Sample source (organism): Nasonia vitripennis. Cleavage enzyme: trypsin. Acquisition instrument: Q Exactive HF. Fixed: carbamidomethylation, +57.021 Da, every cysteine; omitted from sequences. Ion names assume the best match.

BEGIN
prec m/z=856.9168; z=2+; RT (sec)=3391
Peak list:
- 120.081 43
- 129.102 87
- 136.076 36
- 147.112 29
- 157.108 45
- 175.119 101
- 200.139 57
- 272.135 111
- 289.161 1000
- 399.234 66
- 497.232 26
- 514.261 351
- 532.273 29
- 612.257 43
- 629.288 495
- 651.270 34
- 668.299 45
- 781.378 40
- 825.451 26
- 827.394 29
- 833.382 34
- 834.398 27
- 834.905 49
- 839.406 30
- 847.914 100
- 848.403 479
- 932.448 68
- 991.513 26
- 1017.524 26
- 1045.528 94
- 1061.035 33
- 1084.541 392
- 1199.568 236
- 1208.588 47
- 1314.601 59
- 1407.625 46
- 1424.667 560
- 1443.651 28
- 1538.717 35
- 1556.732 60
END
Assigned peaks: 175.119: y1 +R | 289.161: y2 +N | 668.299: y5 +YTD | 781.378: y6 +I | 1084.541: y9 +GFV | 1199.568: y10 +D | 1314.601: y11 +D | 1556.732: y13 +IE | 399.234: b3 +RIE | 514.261: b4 +D | 629.288: b5 +D | 833.382: b7 +GF | 932.448: b8 +V | 1045.528: b9 +I | 1208.588: b10 +Y | 1424.667: b12 +TD | 1538.717: b13 +N | 157.108: y1-H2O | 272.135: y2-NH3 | 651.270: y5-NH3 | 497.232: b4-NH3 | 612.257: b5-NH3 | 847.914: p-H2O 2+ | 848.403: p-NH3 2+ | 120.081: imm F | 136.076: imm Y
Suggested sequence: RIEDDGFVIYTDNR (near certain, 99%)
Elemental formula: C74H113N21O26
Calculated mass: 1711.8166 Da
Intensity explained: 90%
Cleavages seen: 10 of 13
Species: Nasonia vitripennis
Order not fixed by the main ion series: I2-E3, G6-F7, T11-D12